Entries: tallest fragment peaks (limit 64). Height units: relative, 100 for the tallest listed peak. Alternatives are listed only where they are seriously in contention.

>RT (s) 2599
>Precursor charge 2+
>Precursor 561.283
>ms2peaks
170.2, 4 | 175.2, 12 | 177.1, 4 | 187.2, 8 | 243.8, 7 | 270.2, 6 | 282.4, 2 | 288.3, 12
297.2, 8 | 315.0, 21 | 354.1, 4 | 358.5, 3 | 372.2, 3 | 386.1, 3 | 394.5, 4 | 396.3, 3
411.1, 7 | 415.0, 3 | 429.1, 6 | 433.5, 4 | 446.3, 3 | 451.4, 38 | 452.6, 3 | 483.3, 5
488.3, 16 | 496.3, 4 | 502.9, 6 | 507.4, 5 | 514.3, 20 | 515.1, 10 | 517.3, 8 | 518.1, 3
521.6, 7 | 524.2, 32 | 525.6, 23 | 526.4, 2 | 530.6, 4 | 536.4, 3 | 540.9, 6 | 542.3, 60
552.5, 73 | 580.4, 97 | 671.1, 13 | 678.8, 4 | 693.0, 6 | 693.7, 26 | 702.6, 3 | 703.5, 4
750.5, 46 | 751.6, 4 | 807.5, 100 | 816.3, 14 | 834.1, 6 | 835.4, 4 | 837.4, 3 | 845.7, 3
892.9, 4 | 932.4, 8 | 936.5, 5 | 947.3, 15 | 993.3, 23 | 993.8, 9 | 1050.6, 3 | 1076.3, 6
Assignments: 175.2 y1, 270.2 y2-H2O, 288.3 y2, 297.2 b4-H2O, 315.0 b4, 354.1 b5-H2O, 372.2 b5, 411.1 b6-H2O, 429.1 b6, 451.4 y3, 488.3 y9-H2O^2, 514.3 a7, 524.2 b7-H2O, 525.6 y10^2, 542.3 b7, 552.5 parent-H2O^2, 580.4 y4, 671.1 b8, 693.7 y5, 750.5 y6, 751.6 y6+i, 807.5 y7, 816.3 b9-H2O, 936.5 y8, 947.3 b10, 993.3 y9, 1050.6 y10
Match: AGGEGGIEYIR
Confidence in the match: firm, 99%
Also possible: none
Modified residues: none | Elemental formula: C48H76N14O17 | Theoretical neutral mass: 1120.5513 Da | Share of listed intensity explained: 80% | Cleavages seen: 10 of 10 | Protein: Major ampullate spidroin 3C variant 1 (MaSp3C1, A0A8X6USJ2) | Residues: 2576-2586 | Protein's organism: Nephila pilipes | Measured neutral mass: 1120.551 Da | Peptide ends: one end was not made by the enzyme | Stretches of unproven order: none

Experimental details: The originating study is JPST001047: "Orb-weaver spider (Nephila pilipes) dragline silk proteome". This sample is of Nephila pilipes origin. Proteomic characterisation of dragline silk from the orb-weaver spider Nephila pilipes. Three silk samples were each analysed in three repeated injections; there are no experimental groups. Digestion enzyme: trypsin. Instrument | LTQ Orbitrap. The fragment scans are low resolution (about ±0.5 m/z).